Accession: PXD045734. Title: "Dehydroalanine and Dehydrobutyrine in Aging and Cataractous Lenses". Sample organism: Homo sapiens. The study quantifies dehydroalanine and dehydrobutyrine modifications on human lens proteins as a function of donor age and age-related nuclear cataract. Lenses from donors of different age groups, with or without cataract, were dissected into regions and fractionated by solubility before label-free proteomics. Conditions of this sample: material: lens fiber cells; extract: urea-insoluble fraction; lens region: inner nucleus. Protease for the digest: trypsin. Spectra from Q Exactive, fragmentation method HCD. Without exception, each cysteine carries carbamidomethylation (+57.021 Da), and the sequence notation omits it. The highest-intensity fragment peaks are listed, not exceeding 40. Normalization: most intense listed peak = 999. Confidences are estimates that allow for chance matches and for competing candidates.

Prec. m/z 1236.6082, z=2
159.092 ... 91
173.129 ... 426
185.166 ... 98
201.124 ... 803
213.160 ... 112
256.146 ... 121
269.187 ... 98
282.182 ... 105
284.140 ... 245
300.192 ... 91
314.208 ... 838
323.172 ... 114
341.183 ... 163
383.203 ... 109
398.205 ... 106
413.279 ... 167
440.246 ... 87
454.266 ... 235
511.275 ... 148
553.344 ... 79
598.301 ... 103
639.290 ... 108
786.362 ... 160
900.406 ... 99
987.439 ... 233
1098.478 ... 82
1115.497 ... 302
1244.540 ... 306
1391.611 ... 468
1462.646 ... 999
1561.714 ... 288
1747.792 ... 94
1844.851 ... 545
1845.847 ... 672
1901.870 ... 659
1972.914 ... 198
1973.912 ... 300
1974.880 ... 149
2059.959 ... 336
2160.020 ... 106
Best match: SIIVSAGPWVAFEQSNFRGEMF - very high
Mods: none
Formula: C114H166N28O32S
Theoretical neutral mass: 2471.1944 Da
Explained intensity: 82%
Cleavages seen: 16 of 21
Protein: Beta-crystallin B1 (CRYBB1, P53674)
Residues: 93-114
Species: Homo sapiens
Peptide ends: one end was not made by the enzyme
Stretches of unproven order: S1-I2, R18-F22
Explained peaks: y5 639.290 | y6 +F 786.362 | y7 +N 900.406 | y8 +S 987.439 | y9 +Q 1115.497 | y10 +E 1244.540 | y11 +F 1391.611 | y12 +A 1462.646 | y13 +V 1561.714 | y14 +W 1747.792 | y15 +P 1844.851 | y16 +G 1901.870 | y17 +A 1972.914 | b2 +SI 201.124 | b3 +I 314.208 | b4 +V 413.279 | y9-17 1098.478 | a2 173.129 | int(IV-28) 185.166 | int(IV) 213.160 | int(PW-28) 256.146 | int(IVS-18) 282.182 | int(PW) 284.140 | int(IVS) 300.192 | imm W 159.092 | y15 isotope 1845.847 | y17 isotope 1973.912